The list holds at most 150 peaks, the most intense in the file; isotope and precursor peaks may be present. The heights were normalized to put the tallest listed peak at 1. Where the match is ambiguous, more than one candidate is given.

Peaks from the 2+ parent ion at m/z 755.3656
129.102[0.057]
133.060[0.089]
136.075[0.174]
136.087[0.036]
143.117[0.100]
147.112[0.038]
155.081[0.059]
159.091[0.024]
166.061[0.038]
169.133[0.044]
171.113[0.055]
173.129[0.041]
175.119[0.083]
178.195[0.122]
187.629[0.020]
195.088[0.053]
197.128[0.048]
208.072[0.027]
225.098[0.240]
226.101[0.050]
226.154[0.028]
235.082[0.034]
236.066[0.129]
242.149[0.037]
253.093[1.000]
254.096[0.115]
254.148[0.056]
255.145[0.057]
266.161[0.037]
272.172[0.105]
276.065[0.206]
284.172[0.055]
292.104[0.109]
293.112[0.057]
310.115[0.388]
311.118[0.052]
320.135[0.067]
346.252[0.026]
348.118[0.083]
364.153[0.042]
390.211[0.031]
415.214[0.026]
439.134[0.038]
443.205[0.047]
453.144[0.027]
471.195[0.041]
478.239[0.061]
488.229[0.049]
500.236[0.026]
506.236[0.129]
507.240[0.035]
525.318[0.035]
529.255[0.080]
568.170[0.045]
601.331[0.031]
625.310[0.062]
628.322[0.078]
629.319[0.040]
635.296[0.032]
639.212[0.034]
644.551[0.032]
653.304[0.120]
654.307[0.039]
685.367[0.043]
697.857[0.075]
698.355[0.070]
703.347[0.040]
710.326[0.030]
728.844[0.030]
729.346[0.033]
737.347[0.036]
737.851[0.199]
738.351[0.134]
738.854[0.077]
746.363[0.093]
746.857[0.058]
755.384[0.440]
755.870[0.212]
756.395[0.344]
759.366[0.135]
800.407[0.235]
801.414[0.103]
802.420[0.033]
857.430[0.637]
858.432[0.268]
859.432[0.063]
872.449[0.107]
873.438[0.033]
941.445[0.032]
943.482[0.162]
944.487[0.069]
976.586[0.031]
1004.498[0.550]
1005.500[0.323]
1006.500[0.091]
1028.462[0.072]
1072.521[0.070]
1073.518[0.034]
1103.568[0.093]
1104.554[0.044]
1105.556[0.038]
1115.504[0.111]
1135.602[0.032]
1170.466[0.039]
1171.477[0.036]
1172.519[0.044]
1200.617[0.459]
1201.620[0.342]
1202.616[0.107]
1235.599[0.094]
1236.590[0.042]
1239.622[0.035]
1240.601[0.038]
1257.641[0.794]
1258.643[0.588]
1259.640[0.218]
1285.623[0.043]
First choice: DHGPVFGPCSQLPR
Reliability: confident, 99%
Not ruled out: none found
Mods: none
Formula: C66H100N20O19S
Calculated monoisotopic mass: 1508.7194 Da
Precursor mass error: -1.8 ppm
Intensity explained: 62%
Organism: Homo sapiens
Measured neutral mass: 1508.717 Da
Fragment ions: 253.093 b_2, 1257.641 y_12, 857.430 y_8, 1258.643 y_12 isotope, 1004.498 y_9, 1200.617 y_11, 310.115 b_3, 1201.620 y_11 isotope, 1005.500 y_9 isotope, 858.432 y_8 isotope, 225.098 a_2, 800.407 y_7, 1259.640 y_12 2nd isotope, 506.236 b_5, 653.304 b_6, 254.096 b_2 isotope, 292.104 b_3-H2O, 1202.616 y_11 2nd isotope, 272.172 y_2, 801.414 y_7 isotope, 746.363 p-H2O++, 1103.568 y_10, 1006.500 y_9 2nd isotope, 175.119 y_1, 697.857 y_13++, 698.355 y_13++ isotope, 859.432 y_8 2nd isotope, 625.310 a_6, 478.239 a_5, 155.081 internal GP, 255.145 y_2-NH3, 254.148 internal GPV, 195.088 internal HG, 311.118 b_3 isotope, 226.101 a_2 isotope, 488.229 b_5-H2O, 197.128 internal PV, 169.133 internal PV-CO, 654.307 b_6 isotope, 242.149 internal QL, 1239.622 y_12-H2O, 507.240 b_5 isotope, 235.082 b_2-H2O, 802.420 y_7 2nd isotope, 635.296 b_6-H2O, 710.326 b_7

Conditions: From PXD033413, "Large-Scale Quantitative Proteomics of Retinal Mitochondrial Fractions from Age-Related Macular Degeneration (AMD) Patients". Sampled organism(s): Homo sapiens. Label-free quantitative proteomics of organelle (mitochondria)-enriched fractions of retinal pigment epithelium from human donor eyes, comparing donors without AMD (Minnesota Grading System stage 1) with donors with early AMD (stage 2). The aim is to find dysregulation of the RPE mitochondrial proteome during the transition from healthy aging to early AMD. Digest: trypsin. For these measurements the instrument was Orbitrap Fusion Lumos.